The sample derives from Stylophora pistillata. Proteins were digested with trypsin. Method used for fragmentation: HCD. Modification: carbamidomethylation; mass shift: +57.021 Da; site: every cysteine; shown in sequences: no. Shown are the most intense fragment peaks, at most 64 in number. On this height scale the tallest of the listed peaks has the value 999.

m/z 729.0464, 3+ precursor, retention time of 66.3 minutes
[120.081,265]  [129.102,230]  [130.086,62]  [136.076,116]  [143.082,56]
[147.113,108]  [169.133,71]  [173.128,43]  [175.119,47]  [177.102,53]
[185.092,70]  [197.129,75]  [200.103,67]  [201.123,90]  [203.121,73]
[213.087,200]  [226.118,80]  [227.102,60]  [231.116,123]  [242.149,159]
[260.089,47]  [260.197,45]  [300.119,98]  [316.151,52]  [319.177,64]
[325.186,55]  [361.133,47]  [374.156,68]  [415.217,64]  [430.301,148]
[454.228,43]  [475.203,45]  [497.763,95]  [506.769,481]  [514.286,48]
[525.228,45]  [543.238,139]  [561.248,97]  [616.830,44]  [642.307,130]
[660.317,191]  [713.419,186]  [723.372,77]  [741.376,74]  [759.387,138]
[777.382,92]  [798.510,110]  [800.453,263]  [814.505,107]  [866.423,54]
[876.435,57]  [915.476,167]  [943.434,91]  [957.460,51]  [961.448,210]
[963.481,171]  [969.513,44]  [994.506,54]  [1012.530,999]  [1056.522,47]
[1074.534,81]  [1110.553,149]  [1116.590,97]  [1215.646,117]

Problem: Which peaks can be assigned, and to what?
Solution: 147.113 (y1); 260.197 (y2); 430.301 (y4); 713.419 (y7); 800.453 (y8); 915.476 (y9); 1012.530 (y10); 506.769 (y10^2+); 260.089 (b3); 361.133 (b4); 561.248 (b6); 660.317 (b7); 759.387 (b8); 961.448 (b10); 1074.534 (b11); 129.102 (y1-H2O); 130.086 (y1-NH3); 994.506 (y10-H2O); 497.763 (y10-H2O^2+); 543.238 (b6-H2O); 642.307 (b7-H2O); 741.376 (b8-H2O); 943.434 (b10-H2O); 1056.522 (b11-H2O); 723.372 (parent-NH3^3+); 169.133 (internal-VP-CO); 173.128 (internal-SI-CO); 185.092 (internal-SP); 197.129 (internal-VP); 201.123 (internal-SI); 213.087 (internal-PD); 300.119 (internal-PDS); 316.151 (internal-SDI); 415.217 (internal-VSDI); 454.228 (internal-PADGL)

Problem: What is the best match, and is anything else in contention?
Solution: SGDTSIVVSDIVPDSPADGLLK
Estimated confidence: 99%